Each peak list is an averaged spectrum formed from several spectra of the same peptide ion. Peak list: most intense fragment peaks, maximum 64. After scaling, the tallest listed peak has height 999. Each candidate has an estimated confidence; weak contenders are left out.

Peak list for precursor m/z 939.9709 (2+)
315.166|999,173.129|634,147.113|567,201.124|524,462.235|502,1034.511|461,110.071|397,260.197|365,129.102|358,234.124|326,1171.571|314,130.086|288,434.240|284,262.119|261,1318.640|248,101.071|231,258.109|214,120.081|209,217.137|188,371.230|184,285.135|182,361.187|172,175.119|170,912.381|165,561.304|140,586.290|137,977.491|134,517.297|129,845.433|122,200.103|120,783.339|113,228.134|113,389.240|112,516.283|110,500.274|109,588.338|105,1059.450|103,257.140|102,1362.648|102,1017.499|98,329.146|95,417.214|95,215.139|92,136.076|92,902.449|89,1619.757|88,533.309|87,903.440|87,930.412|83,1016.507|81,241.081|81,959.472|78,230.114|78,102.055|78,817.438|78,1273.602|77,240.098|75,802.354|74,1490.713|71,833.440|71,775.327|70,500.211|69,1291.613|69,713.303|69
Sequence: SLNFVFHGGSGSTAQEIK - 99%
Modified residues: none
Elemental formula: C83H127N23O27
Explained intensity: 87%
Backbone bonds with an ion: 14 of 17
Protein: Fructose-bisphosphate aldolase class 2 (fbaA, P0AB71)
Protein positions: 259-276
Species: Escherichia coli
Stretches of unproven order: S1-L2, G11-T13
Matched peaks: 101.071 [Q immonium]; 102.055 [E immonium]; 110.071 [H immonium]; 120.081 [F immonium]; 129.102 [y1-H2O]; 130.086 [y1-NH3]; 147.113 [y1]; 173.129 [a2]; 200.103 [internal AQ]; 201.124 [b2]; 228.134 [internal LN]; 230.114 [internal QE-CO]; 234.124 [internal NF-CO]; 240.098 [internal QE-H2O]; 257.140 [internal FH-CO]; 258.109 [internal QE]; 260.197 [y2]; 262.119 [internal NF]; 285.135 [internal FH]; 315.166 [b3]; 329.146 [internal AQE]; 361.187 [internal NFV]; 371.230 [y3-H2O]; 389.240 [y3]; 434.240 [a4]; 462.235 [b4]; 500.274 [y4-NH3]; 517.297 [y4]; 533.309 [a5]; 561.304 [b5]; 586.290 [y12^2+]; 588.338 [y5]; 817.438 [a7]; 833.440 [y8]; 845.433 [b7]; 902.449 [b8]; 903.440 [y9-NH3]; 959.472 [b9]; 977.491 [y10]; 1016.507 [y11-H2O]; 1017.499 [y11-H2O 13C]; 1034.511 [y11]; 1171.571 [y12]; 1273.602 [b13-H2O]; 1291.613 [b13]; 1318.640 [y13]; 1362.648 [b14]; 1490.713 [b15]; 1619.757 [b16]

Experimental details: Sample origin: Escherichia coli. Note that fragmentation was by HCD.